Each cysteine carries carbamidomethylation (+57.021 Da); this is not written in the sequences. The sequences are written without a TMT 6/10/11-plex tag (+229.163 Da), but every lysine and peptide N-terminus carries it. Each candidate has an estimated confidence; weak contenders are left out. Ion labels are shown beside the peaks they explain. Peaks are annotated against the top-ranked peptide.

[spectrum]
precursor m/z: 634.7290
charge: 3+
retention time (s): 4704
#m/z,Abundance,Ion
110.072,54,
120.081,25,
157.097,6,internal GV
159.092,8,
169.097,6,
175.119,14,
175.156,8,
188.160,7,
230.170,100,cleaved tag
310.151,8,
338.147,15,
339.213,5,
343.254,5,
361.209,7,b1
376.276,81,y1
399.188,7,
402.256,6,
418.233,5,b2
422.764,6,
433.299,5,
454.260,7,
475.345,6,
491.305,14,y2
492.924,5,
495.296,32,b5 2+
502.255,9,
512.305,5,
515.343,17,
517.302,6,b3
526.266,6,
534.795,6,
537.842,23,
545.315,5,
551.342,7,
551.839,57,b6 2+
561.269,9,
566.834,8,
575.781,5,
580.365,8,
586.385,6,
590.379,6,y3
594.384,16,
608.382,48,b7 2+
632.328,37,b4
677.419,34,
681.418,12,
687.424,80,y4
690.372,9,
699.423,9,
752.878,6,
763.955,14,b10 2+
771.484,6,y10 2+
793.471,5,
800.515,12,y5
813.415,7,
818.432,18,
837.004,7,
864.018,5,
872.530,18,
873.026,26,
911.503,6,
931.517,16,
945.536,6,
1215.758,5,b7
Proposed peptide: MGVDKIIPVDK
Confidence: high, 99%
Mods: only the fixed ones
Explained intensity: 50%
Cleavages seen: 10 of 10
Protein's organism: Mus musculus
Neutral mass: 1901.165 Da
Order not fixed by the main ion series: none

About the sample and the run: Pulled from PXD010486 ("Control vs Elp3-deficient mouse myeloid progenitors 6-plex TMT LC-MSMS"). The sample comes from Mus musculus. The sample: material: bone marrow myeloid progenitor cells (Lineage- Sca1- Kit+); genotypes mixed: control (Elp3 floxed) and Elp3-deficient (Elp3 floxed vav-iCre), 3 each. Protease used: trypsin. The mass spectrometer was Q Exactive.